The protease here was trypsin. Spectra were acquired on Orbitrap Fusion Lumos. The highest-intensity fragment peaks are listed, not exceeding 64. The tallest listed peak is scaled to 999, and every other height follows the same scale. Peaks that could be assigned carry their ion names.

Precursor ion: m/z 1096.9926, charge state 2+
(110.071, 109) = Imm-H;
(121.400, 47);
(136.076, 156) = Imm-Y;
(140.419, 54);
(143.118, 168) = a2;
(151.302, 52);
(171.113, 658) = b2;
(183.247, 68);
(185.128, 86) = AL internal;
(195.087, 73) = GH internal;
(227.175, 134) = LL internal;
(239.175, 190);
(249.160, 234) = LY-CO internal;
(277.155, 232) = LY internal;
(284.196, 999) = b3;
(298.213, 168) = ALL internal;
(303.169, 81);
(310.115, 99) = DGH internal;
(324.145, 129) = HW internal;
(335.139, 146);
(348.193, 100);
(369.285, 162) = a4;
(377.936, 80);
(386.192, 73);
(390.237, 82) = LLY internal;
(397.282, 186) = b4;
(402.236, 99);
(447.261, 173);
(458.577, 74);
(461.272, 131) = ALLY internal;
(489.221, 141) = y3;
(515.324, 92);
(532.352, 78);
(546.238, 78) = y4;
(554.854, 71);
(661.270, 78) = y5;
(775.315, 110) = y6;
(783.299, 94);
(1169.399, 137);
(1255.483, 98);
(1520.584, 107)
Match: VALLYLDNEEEENDGHWF
Estimated confidence: probable, 90%
Modified residues: none; Error: +0.4 ppm; Bond coverage: 7 of 17; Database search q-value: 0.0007; Neutral mass: 2191.971 Da